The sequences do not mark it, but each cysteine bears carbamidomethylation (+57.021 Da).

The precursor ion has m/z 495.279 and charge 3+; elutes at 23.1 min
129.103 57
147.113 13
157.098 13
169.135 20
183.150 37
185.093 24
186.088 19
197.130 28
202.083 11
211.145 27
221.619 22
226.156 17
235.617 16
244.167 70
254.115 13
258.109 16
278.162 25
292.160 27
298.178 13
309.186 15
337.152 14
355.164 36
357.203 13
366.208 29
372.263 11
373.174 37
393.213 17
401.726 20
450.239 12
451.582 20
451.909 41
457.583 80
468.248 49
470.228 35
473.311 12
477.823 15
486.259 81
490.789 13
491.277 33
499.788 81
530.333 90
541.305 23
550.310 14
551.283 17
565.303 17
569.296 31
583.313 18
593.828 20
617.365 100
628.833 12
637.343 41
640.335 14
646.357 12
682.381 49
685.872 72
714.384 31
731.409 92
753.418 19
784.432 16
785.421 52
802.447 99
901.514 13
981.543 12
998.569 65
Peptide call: LPSSTPVANSGTKPK 99%
Calculated monoisotopic mass: 1482.8042 Da
Share of listed intensity explained: 85%
Backbone bonds with an ion: 14 of 14
Organism: Homo sapiens
Neutral mass: 1482.815 Da
Order taken from the database: none
Labelled peaks: y1-H2O (129.10); y1 (147.11); internal PS-CO (157.10); internal PV-CO (169.14); a2 (183.15); internal PS (185.09); internal AN (186.09); internal PV (197.13); internal NS (202.08); b2 (211.15); y2-H2O (226.16); y2 (244.17); b3 (298.18); y6++ (309.19); y7-H2O++ (357.20); y7++ (366.21); y3 (372.26); internal PSST (373.17); y8-NH3++ (393.21); y8++ (401.73); y14+++ (457.58); b5-H2O (468.25); internal PSSTP (470.23); y4 (473.31); b5 (486.26); y10-NH3++ (491.28); y10++ (499.79); y5 (530.33); y11-H2O++ (541.31); y11++ (550.31); b6-H2O (565.30); internal PSSTPV (569.30); b6 (583.31); y12++ (593.83); y6 (617.37); y13-NH3++ (628.83); y13++ (637.34); b7 (682.38); y14++ (685.87); y7-NH3 (714.38); y7 (731.41); b8 (753.42); y8-H2O (784.43); y8-NH3 (785.42); y8 (802.45); y9 (901.51); y10-NH3 (981.54); y10 (998.57)

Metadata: The specimen is from Homo sapiens. Fragmented using HCD.